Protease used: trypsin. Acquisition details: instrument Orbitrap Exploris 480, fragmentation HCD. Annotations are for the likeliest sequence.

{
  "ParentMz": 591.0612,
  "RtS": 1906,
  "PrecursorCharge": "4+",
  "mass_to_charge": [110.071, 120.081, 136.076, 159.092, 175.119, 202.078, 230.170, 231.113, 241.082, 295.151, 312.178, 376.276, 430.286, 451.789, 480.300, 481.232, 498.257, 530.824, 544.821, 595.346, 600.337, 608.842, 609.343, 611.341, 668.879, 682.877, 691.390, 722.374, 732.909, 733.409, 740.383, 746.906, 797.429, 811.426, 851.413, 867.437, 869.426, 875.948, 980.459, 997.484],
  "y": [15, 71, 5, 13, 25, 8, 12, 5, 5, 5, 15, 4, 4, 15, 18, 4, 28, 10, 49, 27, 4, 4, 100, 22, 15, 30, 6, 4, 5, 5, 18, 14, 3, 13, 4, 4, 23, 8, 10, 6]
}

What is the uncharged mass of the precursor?
2360.216 Da, from (m/z − 1.00728) × 4.

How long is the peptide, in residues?
15 amino acid residues.

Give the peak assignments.
immonium H (110.071), immonium F (120.081), immonium W (159.092), y1 (175.119), intact tag (230.170), y2-NH3 (295.151), y2 (312.178), b2 (430.286), b4^2 (451.789), b5^2 (480.300), y3-NH3 (481.232), y3 (498.257), b6^2 (544.821), b7-H2O^2 (600.337), b7^2 (609.343), y4 (611.341), b8^2 (682.877), y5-H2O (722.374), y5 (740.383), b9^2 (746.906), b10^2 (811.426), y6-H2O (851.413), b11-NH3^2 (867.437), y6 (869.426), b11^2 (875.948), y7-NH3 (980.459), y7 (997.484)

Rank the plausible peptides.
(tmt)-SIDK(tmt)GEEFQEELWHR
Match confidence: secure
Next best: n/a

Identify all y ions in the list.
y1, y2, y3, y4, y5, y6 and y7.